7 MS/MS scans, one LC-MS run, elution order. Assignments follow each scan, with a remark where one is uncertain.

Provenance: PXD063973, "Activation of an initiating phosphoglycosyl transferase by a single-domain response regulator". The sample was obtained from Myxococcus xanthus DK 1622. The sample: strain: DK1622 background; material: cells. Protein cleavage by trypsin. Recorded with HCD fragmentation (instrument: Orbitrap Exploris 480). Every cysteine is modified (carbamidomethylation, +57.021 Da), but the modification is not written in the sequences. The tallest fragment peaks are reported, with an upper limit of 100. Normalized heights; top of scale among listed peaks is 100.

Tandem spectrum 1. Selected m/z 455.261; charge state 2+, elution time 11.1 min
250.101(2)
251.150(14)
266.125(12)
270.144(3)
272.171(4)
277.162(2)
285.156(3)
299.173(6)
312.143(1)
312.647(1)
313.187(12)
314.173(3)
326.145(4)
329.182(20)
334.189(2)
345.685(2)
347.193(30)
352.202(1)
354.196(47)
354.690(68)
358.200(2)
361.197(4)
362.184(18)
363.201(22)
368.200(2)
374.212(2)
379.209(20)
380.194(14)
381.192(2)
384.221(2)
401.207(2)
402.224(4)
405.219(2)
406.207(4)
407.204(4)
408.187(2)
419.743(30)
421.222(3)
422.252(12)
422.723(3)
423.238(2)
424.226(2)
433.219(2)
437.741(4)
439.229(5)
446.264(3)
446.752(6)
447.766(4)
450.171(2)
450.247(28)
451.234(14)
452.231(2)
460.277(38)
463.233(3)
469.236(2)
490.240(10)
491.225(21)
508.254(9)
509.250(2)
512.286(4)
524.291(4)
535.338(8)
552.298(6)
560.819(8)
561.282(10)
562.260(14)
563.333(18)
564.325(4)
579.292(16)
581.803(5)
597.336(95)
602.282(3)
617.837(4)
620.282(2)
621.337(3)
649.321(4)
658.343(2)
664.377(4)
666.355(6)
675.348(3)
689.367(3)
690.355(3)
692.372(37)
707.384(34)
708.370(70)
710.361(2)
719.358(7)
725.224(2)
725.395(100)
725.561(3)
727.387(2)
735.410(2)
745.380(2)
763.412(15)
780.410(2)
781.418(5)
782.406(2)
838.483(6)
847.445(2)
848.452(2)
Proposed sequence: AIQHIEAK
Match confidence: 0.99
Peak annotations:
251.150	internal HI
266.125	internal QH
299.173	y5++
313.187	b3+
314.173	internal IEA
329.182	y3-H2O+
347.193	y3+
354.196	y6-H2O++
354.690	y6-NH3++
362.184	internal HIE-H2O
363.201	y6++
379.209	internal IQH
380.194	internal HIE
419.743	y7++
422.252	a4+
433.219	b4-NH3+
446.752	precursor-NH3++
450.247	b4+
460.277	y4+
508.254	internal QHIE
535.338	a5+
563.333	b5+
597.336	y5+
664.377	a6+
675.348	b6-NH3+
692.372	b6+
707.384	y6-H2O+
708.370	y6-NH3+
725.395	y6+
763.412	b7+
838.483	y7+

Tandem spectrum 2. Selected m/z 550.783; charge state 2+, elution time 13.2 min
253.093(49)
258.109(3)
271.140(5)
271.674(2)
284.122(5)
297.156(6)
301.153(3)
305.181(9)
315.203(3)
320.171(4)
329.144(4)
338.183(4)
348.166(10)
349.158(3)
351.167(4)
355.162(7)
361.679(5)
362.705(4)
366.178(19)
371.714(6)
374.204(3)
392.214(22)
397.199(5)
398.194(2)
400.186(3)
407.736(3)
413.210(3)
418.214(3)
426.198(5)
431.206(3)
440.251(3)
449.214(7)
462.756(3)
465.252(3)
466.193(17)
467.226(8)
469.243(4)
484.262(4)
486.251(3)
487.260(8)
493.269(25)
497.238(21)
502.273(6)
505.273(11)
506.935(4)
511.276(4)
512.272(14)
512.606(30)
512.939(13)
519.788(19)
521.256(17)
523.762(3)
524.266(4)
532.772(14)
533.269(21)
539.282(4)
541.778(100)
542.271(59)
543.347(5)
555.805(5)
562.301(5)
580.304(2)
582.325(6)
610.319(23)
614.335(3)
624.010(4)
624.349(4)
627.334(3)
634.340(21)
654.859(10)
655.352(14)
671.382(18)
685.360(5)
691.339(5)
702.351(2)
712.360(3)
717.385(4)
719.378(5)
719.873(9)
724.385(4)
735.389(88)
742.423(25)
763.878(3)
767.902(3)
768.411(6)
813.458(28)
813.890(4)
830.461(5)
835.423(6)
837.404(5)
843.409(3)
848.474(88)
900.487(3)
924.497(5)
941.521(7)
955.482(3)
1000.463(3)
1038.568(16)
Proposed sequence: N[+0.9840]HLTIESTGK
Match confidence: 0.99
Peak annotations:
253.093	b2+
305.181	y3+
338.183	a3+
348.166	b3-H2O+
366.178	b3+
374.204	y4-H2O+
392.214	y4+
449.214	b8++
467.226	b4+
484.262	y9-H2O++
493.269	y9++
521.256	y5+
541.778	precursor-H2O++
542.271	precursor-NH3++
562.301	b5-H2O+
580.304	b5+
634.340	y6+
691.339	b6-H2O+
717.385	y7-H2O+
735.389	y7+
830.461	y8-H2O+
848.474	y8+

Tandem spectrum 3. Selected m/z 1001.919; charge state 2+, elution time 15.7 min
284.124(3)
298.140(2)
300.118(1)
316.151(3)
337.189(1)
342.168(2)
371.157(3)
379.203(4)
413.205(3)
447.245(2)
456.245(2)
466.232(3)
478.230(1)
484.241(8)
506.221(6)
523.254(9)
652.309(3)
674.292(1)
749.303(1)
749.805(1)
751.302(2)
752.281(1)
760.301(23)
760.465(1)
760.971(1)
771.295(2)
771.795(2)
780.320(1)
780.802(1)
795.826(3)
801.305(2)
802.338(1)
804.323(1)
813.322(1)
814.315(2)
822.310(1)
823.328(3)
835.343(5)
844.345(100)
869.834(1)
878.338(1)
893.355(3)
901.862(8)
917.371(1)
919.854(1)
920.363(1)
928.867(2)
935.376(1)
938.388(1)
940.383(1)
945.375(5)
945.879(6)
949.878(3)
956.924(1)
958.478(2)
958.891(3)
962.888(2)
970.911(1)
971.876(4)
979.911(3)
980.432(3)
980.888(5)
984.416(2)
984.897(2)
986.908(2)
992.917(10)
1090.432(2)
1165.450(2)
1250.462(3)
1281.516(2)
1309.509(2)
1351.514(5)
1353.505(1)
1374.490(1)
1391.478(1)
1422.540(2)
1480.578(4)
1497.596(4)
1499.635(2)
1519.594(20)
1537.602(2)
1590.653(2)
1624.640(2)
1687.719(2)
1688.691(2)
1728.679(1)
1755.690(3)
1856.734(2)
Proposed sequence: ISDPAPATCGACGAEGSMTK with a sodium ion in place of a proton (+21.982 Da); the site is not settled
Match confidence: 0.90
Peak annotations:
284.124	internal DPA
298.140	b3-H2O+
300.118	internal SDP
316.151	b3+
337.189	internal PAPA
371.157	internal SDPA
379.203	y3+
413.205	b4+
456.245	a5+
466.232	y4+
484.241	b5+
506.221	y5-NH3+
523.254	y5+
674.292	y6+
751.302	y15-H2O++
760.301	y15++
795.826	y16++
802.338	y8+
835.343	y17-H2O++
844.345	y17++
893.355	y18-NH3++
901.862	y18++
945.375	y19++
945.879	y19++ 13C
992.917	precursor-H2O++
1090.432	y11+
1250.462	y12+
1351.514	y13+
1422.540	y14+
1480.578	b15+
1519.594	y15+
1537.602	b16+
1590.653	y16+
1624.640	b17+
1755.690	b18+
1856.734	b19+

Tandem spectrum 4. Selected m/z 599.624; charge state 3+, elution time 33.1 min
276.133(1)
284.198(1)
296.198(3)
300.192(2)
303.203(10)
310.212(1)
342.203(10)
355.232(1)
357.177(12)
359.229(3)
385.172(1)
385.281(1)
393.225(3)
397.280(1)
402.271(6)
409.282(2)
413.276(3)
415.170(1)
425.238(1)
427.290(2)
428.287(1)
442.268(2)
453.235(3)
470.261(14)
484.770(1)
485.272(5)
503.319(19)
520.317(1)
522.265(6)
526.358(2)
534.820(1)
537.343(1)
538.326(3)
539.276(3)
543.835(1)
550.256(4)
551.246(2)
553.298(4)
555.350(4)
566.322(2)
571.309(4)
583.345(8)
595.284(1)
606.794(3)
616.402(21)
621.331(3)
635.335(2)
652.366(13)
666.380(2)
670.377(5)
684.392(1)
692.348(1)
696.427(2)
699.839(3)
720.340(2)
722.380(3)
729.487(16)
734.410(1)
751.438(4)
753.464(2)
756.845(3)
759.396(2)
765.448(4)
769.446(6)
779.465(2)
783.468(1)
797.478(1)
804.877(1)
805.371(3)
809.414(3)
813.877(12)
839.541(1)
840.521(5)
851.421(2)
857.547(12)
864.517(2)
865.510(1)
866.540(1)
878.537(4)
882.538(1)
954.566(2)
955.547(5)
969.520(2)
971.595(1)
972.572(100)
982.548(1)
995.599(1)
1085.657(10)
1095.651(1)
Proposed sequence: AVNNWLPEETVEAFR plus a sodium ion in place of a proton (+21.982 Da), site not determined
Match confidence: 0.40
Could also be: anything else (prob. 0.60)
Peak annotations:
393.225	y3+
522.265	y4+
550.256	y9++
606.794	y10++
621.331	y5+
699.839	y11++
722.380	y6+
756.845	y12++
804.877	y13-H2O++
805.371	y13-NH3++
813.877	y13++
851.421	y7+

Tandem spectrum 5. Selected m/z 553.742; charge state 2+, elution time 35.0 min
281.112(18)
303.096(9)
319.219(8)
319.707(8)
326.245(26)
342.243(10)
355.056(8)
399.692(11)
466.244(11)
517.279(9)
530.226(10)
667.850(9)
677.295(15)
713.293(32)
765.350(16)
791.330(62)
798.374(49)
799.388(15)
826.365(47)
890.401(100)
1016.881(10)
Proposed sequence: not identified

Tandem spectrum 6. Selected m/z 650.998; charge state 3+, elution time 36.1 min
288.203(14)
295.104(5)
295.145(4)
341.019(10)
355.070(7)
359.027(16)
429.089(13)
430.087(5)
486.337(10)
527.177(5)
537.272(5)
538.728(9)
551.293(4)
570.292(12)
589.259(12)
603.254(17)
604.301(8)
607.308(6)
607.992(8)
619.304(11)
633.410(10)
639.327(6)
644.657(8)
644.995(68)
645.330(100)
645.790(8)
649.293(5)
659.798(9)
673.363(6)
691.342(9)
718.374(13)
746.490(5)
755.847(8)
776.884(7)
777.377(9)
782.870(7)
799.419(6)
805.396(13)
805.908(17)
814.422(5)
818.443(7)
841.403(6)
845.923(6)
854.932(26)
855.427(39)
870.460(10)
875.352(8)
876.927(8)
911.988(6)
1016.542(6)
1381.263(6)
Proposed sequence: EIVVEGQPGEELFVVIR, carrying a calcium ion in place of two protons (+37.947 Da) at an undetermined site
Match confidence: 0.40
Could also be: anything else (prob. 0.60)
Peak annotations:
288.203	y2+
486.337	y4+
570.292	y15+++
633.410	y5+
644.995	precursor-H2O+++
645.330	precursor-NH3+++
691.342	y12++
746.490	y6+
805.396	y14++
845.923	y15-H2O++
854.932	y15++
855.427	y15++ 13C

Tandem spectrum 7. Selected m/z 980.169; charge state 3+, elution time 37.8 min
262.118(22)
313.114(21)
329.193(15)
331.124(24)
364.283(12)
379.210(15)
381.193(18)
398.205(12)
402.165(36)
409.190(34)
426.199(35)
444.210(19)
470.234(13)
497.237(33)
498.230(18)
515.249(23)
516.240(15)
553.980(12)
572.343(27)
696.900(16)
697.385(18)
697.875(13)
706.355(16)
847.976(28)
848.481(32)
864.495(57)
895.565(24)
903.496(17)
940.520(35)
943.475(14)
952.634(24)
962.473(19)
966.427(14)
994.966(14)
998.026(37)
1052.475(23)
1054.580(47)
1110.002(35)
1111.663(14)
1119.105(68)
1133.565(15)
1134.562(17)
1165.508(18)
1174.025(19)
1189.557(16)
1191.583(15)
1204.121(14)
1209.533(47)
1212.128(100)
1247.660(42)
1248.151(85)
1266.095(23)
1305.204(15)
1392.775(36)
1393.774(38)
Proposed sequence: N[+0.9840]GGTLAWELDGQPYLTLKDPVPLEGPR picked at isotope +1
Match confidence: 0.90
Peak annotations:
313.114	b4-H2O+
329.193	y3+
331.124	b4+
426.199	b5-H2O+
444.210	b5+
497.237	b6-H2O+
515.249	b6+
847.976	y15++
848.481	y15++ 13C
864.495	y8+
903.496	y16-NH3++
940.520	y17++
998.026	y18++
1054.580	y19++
1119.105	y20++
1212.128	y21++
1247.660	y22++